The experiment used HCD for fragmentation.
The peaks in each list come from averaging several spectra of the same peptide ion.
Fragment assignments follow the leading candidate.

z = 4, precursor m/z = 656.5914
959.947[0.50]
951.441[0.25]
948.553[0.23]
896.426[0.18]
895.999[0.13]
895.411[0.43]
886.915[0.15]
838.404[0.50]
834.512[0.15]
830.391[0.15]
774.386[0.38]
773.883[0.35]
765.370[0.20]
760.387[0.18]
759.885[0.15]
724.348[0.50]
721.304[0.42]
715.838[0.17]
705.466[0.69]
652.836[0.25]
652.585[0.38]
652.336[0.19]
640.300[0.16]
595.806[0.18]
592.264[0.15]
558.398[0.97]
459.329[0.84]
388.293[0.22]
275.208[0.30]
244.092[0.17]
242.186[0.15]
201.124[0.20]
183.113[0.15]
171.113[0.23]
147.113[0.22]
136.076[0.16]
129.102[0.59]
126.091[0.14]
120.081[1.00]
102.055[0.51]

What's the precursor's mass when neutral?
The neutral mass is 2622.336 Da, from (m/z − 1.00728) × 4.

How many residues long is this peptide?
It contains 21 residues.

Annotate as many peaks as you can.
y1 = 147.11, y2 = 275.21, y3 = 388.29, y4 = 459.33, y5 = 558.40, y6 = 705.47, y7 = 834.51, y8 = 948.55, b1 = 171.11, b4 = 592.26, b5 = 721.30, b9++ = 595.81, b11++ = 724.35, b12++ = 773.88, b13++ = 838.40, b15++ = 959.95, b15+++ = 640.30, y1-H2O = 129.10, b11-NH3++ = 715.84, b12-NH3++ = 765.37, b14-NH3++ = 886.92, b15-NH3++ = 951.44, p-NH3++++ = 652.34, internal-LS-H2O = 183.11, internal-LS = 201.12, internal-LK = 242.19, internal-EN = 244.09, imm(E) = 102.06, imm(F) = 120.08, imm(Y) = 136.08, p-NH3++++ M+1 = 652.59, p-NH3++++ M+2 = 652.84, b12++ M+1 = 774.39

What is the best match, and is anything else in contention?
1) [Acetyl]-KYEEELSLRPC[Carbamidomethyl]VENEFVALKK	0.99

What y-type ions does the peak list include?
y1, y2, y3, y4, y5, y6, y7 and y8.